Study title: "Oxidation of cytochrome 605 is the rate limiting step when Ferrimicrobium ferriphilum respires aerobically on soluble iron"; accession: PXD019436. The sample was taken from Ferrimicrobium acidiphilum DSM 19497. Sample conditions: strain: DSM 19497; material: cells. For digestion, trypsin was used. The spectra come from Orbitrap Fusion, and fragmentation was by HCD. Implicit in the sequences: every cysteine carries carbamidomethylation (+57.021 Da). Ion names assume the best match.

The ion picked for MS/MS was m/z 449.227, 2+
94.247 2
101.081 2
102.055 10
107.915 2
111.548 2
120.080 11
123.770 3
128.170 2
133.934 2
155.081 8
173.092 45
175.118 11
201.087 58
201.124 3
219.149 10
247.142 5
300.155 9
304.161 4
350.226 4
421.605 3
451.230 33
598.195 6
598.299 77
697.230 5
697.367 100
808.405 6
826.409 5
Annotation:
y1+ 175.118
y2+ 304.161
y3+ 451.230
y4+ 598.299
y5+ 697.367
y6+ 826.409
b2+ 201.087
b3+ 300.155
y6-H2O+ 808.405
a2+ 173.092
int. VF-CO 219.149
int. VF 247.142
immonium E 102.055
immonium F 120.080
Ranked matches:
- AEVFFER, 99%
Explained intensity: 90%
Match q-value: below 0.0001
Protein: Ribosome hibernation promoting factor (hpf, A0A0D8FUW9)
Position in protein: 37-43
Taxon: Ferrimicrobium acidiphilum
Precursor neutral mass: 896.439 Da
Residues the ladder does not order: none